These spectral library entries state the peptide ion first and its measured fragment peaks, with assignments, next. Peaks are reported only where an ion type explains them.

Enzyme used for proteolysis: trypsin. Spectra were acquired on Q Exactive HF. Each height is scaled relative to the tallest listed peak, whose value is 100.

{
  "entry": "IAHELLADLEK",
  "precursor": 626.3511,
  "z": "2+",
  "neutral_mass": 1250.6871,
  "peak_mz": [102.055, 110.071, 129.102, 130.086, 147.112, 157.133, 181.107, 185.128, 209.103, 239.114, 243.133, 249.097, 258.144, 267.108, 276.154, 300.155, 304.176, 322.186, 338.144, 362.180, 380.192, 389.238, 413.236, 429.200, 451.229, 493.277, 504.263, 534.289, 536.319, 564.312, 569.807, 575.300, 688.390, 801.470, 863.458, 912.495, 930.513, 1067.566],
  "intensity": [9, 100, 41, 27, 43, 9, 8, 7, 33, 6, 7, 9, 21, 25, 16, 7, 7, 36, 9, 5, 8, 22, 5, 4, 21, 5, 12, 73, 4, 21, 16, 14, 15, 36, 19, 7, 43, 5],
  "ion": ["imm(E)", "imm(H)", "y1-18", "y1-17", "y1", "a2", "AH-28 internal", "b2", "AH internal", "HE-28 internal", "EL internal", "HE-18 internal", "y2-18", "HE internal", "y2", "LAD internal", "b3-18", "b3", "AHE internal", "HEL-18 internal", "HEL internal", "y3", "LLAD internal", "ADLE internal", "b4", "HELL internal", "y4", "y9^2", "a5", "b5", "y10^2", "y5", "y6", "y7", "b8", "y8-18", "y8", "y9"]
}
Confidence: secure